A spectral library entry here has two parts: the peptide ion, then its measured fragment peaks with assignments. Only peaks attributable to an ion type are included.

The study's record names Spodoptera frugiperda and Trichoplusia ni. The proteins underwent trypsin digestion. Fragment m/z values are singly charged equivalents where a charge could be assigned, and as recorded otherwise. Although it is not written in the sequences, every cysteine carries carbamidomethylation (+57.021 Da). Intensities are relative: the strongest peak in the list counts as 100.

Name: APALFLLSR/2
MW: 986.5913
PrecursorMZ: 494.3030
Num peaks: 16
141.102 28 a2
169.097 52 b2
175.119 5 y1
240.134 27 b3
262.152 5 y2
282.182 13 int(PAL)
325.225 4 a4
332.199 4 int(ALF)
353.222 4 b4
375.234 12 y3
429.247 3 int(PALF)
488.319 29 y4
635.389 78 y5
748.473 78 y6
819.509 100 y7
916.561 43 y8
Chance of being right: 99%